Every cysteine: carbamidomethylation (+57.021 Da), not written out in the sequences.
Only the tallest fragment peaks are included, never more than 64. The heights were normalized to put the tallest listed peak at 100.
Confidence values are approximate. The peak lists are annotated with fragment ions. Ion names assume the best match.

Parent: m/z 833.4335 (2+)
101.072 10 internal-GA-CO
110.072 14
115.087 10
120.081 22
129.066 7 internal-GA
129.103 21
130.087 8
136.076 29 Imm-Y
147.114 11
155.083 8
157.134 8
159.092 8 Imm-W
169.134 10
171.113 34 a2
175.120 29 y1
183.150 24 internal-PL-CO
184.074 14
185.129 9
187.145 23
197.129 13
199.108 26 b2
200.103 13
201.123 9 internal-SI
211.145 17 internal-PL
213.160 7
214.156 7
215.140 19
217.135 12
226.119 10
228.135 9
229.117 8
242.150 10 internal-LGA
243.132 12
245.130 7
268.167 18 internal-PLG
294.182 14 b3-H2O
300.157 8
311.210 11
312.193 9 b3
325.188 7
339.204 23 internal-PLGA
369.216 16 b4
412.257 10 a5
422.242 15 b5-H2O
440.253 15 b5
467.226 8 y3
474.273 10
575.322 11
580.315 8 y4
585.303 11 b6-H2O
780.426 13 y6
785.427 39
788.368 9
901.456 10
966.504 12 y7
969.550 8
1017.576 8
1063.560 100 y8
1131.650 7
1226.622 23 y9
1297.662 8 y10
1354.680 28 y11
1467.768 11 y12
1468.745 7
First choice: TPLGAYPWSIIYER - almost certain, 99%
Chemical formula: C80H116N18O21
Monoisotopic mass: 1664.8562 Da
Precursor error: -2.3 ppm
Explained intensity: 57%
Bond coverage: 10 of 13
Source protein: Threonine dehydratase catabolic (NCU03607, Q1K7R8)
Protein's organism: Neurospora crassa
Measured neutral mass: 1664.852 Da
Residues the ladder does not order: T1-P2, S9-I10, Y12-E13

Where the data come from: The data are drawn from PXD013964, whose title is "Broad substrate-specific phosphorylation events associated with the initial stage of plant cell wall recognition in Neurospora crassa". The biological material was derived from Neurospora crassa. Recorded for this sample: strain: FGSC 2489; genotype: wild type; medium: Vogel's salts, pre-grown on 2% sucrose; treatment: cellobiose; dose: 0.5%; time: 2 minute. Proteolysis: trypsin. What were the spectra measured on? Q Exactive.